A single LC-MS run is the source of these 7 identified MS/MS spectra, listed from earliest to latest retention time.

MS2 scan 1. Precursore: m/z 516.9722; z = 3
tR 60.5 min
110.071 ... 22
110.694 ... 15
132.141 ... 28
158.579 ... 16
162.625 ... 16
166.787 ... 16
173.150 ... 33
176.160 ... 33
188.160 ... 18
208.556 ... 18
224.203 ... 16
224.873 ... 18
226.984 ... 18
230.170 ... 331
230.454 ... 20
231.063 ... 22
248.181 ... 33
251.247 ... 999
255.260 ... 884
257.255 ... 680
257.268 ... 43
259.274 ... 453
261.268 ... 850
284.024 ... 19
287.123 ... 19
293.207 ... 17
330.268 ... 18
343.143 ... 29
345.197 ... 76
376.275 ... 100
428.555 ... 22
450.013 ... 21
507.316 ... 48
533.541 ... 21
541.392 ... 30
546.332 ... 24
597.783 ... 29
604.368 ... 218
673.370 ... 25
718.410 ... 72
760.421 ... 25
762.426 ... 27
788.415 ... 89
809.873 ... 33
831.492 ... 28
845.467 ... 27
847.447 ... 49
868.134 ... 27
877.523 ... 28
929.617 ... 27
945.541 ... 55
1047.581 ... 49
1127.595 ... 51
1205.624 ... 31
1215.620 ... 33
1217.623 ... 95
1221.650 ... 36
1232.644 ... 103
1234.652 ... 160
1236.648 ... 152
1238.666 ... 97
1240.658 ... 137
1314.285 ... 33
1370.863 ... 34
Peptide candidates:
1. (+229.16)-DK(+229.16)ENPMK(+229.16), probability 90%
Peaks accounted for:
376.275,y(1)
507.316,y(2)
604.368,y(3)
718.410,y(4)
847.447,y(5)
345.197,b(1)
831.492,b(3)
945.541,b(4)
230.170,whole tag

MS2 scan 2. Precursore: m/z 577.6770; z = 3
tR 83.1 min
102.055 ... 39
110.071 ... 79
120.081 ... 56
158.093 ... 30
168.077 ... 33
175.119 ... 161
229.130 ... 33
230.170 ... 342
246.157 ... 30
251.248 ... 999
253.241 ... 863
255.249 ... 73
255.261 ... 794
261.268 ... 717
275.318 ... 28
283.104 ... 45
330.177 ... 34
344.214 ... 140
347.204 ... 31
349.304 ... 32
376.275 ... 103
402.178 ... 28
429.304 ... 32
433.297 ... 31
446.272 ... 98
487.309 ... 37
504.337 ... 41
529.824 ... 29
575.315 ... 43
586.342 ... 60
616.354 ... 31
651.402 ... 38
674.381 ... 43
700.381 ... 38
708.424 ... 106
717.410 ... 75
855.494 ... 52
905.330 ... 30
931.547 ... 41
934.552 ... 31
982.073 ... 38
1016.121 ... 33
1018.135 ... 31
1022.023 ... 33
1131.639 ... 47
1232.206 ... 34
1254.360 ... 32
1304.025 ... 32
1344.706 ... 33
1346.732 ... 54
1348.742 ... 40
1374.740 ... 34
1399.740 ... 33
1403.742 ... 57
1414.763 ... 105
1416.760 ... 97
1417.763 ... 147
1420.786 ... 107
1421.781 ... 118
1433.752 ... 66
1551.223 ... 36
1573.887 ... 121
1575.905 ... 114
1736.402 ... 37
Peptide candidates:
1. (+229.16)-NLENK(+229.16)VEVTAR, probability 90%
Peaks accounted for:
175.119,y(1)
246.157,y(2)
347.204,y(3)
446.272,y(4)
575.315,y(5)
674.381,y(6)
344.214,b(1)
586.342,b(3)
700.381,b(4)
158.093,y(1)-NH3
229.130,y(2)-NH3
330.177,y(3)-NH3
429.304,a(2)
102.055,imm. E
230.170,whole tag

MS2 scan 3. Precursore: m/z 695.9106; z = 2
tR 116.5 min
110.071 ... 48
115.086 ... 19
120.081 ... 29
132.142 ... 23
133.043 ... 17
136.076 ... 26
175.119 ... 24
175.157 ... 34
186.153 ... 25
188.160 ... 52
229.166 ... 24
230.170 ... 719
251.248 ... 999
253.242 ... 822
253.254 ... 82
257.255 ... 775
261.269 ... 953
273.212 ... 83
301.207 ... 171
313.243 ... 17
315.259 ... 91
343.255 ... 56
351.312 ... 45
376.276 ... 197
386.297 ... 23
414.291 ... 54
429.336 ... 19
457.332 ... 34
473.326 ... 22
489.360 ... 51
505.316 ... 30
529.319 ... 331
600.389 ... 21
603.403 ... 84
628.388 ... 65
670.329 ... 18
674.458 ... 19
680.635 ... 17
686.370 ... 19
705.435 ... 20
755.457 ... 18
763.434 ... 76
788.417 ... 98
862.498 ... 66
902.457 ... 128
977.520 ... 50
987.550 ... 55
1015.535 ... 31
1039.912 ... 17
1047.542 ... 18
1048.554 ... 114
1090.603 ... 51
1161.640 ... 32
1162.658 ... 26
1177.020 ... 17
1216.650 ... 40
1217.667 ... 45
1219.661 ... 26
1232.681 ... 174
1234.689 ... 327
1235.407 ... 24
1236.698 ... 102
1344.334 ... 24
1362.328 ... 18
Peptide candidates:
1. (+229.16)-AIDVC(+57.02)NLK(+229.16), probability 99%
Peaks accounted for:
376.276,y(1)
489.360,y(2)
603.403,y(3)
763.434,y(4)
862.498,y(5)
977.520,y(6)
1090.603,y(7)
301.207,b(1)
414.291,b(2)
529.319,b(3)
628.388,b(4)
788.417,b(5)
902.457,b(6)
1015.535,b(7)
273.212,a(1)
386.297,a(2)
600.389,a(4)
987.550,a(7)
133.043,imm. C(cam)
230.170,whole tag

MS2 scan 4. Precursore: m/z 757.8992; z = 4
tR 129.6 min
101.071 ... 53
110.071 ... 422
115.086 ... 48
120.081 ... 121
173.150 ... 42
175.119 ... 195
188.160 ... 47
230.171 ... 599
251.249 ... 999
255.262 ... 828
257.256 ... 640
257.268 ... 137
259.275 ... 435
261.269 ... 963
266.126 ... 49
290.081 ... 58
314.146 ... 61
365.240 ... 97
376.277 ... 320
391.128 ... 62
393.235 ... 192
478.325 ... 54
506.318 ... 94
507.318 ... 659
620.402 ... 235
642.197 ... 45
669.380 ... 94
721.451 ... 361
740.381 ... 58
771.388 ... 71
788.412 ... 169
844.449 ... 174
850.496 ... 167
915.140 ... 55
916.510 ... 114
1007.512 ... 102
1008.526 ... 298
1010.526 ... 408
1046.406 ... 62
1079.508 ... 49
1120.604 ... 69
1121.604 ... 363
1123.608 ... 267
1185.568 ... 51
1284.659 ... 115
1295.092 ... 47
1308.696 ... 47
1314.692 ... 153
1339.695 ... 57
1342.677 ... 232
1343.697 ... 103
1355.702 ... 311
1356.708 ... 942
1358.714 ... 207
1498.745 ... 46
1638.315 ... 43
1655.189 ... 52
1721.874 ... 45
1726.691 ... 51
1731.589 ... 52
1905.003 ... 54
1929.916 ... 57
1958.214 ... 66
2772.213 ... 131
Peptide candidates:
1. (+229.16)-GTERDPPNFVHQNAILC(+57.02)ETIMK(+229.16), probability 99%
Peaks accounted for:
376.277,y(1)
507.318,y(2)
620.402,y(3)
721.451,y(4)
850.496,y(5)
1010.526,y(6)
1123.608,y(7)
788.412,b(5)
740.381,b(11) 2+
1721.874,b(13)
771.388,b(5)-NH3
314.146,internal QNA
391.128,internal C(+57.02)ET
101.071,imm. Q
110.071,imm. H
120.081,imm. F
230.171,whole tag

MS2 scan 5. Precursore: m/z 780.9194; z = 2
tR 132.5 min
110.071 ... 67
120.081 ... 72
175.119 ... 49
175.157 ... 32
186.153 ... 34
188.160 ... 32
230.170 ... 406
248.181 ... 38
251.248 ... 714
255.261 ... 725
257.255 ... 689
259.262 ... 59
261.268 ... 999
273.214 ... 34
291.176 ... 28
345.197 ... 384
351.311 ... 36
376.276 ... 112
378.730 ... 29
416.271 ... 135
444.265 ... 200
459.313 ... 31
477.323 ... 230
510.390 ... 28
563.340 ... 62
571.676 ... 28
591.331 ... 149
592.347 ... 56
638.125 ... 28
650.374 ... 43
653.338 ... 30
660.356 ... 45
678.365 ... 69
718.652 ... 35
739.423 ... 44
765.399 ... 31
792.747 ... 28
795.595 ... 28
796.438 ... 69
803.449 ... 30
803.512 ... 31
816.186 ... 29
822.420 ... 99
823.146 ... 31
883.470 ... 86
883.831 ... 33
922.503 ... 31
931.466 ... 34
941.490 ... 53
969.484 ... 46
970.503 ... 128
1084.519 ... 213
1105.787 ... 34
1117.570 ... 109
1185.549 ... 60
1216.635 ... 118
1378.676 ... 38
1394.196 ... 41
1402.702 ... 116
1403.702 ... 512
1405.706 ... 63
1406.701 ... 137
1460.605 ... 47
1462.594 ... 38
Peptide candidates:
1. (+229.16)-DVFSSGFDTK(+229.16), probability 99%
Peaks accounted for:
376.276,y(1)
477.323,y(2)
592.347,y(3)
739.423,y(4)
796.438,y(5)
883.470,y(6)
970.503,y(7)
1117.570,y(8)
1216.635,y(9)
345.197,b(1)
444.265,b(2)
591.331,b(3)
678.365,b(4)
765.399,b(5)
822.420,b(6)
969.484,b(7)
1084.519,b(8)
1185.549,b(9)
459.313,y(2)-H2O
660.356,b(4)-H2O
416.271,a(2)
563.340,a(3)
650.374,a(4)
941.490,a(7)
120.081,imm. F
230.170,whole tag

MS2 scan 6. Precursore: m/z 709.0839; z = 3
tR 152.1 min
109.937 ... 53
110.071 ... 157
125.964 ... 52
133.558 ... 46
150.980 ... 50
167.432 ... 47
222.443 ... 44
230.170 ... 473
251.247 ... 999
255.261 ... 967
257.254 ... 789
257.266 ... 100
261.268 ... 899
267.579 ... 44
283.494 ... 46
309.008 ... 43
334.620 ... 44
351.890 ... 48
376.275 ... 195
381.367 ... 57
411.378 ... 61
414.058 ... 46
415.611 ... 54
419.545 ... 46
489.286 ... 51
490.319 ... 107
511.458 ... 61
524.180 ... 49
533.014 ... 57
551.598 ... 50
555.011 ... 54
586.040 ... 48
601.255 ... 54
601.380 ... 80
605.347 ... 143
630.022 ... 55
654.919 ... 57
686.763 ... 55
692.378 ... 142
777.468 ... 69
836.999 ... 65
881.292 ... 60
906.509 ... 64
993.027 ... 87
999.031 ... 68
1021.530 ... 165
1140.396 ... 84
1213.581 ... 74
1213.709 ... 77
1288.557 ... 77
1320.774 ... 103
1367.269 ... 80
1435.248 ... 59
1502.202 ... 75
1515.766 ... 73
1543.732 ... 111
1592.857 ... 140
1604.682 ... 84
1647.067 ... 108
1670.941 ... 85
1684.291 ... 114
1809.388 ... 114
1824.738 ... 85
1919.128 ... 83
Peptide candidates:
1. (+229.16)-FLDSLTDEELK(+229.16)K(+229.16), probability 90%
Peaks accounted for:
376.275,y(1)
1320.774,y(7)
490.319,b(2)
605.347,b(3)
692.378,b(4)
906.509,b(6)
1021.530,b(7)
230.170,whole tag

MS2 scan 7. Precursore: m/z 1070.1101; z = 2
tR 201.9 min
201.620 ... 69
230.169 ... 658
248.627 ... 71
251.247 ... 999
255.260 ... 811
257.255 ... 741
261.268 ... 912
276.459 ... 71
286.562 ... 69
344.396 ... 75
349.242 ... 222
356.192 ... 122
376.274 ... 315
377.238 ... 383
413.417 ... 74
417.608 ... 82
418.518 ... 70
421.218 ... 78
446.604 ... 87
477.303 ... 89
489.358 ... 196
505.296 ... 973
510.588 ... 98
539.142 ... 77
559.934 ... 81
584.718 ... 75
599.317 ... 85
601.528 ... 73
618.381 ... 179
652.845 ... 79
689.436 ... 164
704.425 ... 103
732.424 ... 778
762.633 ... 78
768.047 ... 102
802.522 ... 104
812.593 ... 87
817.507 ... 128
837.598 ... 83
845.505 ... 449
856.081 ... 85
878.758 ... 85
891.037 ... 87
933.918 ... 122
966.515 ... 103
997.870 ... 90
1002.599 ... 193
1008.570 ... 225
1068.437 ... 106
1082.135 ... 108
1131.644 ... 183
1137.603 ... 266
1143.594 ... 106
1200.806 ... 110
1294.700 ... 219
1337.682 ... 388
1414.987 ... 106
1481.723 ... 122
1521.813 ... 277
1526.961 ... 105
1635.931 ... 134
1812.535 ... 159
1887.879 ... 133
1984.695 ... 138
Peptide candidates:
1. (+229.16)-FQINIYEAEIAELK(+229.16), probability 99%
Peaks accounted for:
376.274,y(1)
489.358,y(2)
689.436,y(4)
802.522,y(5)
1002.599,y(7)
1131.644,y(8)
1294.700,y(9)
377.238,b(1)
505.296,b(2)
618.381,b(3)
732.424,b(4)
845.505,b(5)
1008.570,b(6)
1137.603,b(7)
1337.682,b(9)
1521.813,b(11)
349.242,a(1)
477.303,a(2)
704.425,a(4)
817.507,a(5)
356.192,internal QIN
230.169,whole tag

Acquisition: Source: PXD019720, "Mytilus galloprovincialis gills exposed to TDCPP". Organism: Mytilus galloprovincialis. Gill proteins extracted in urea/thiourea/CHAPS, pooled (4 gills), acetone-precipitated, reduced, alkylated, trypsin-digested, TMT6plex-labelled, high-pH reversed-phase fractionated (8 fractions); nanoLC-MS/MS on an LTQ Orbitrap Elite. Recorded for this sample: run type: fraction series; material: gills; mixed conditions: control, solvent control (acetone) and TDCPP 10 µg/L at 7 and 28 days; extract: high pH reversed-phase peptide fraction; fraction: fraction 5. Protein cleavage by trypsin. Analysis was carried out on LTQ Orbitrap Elite.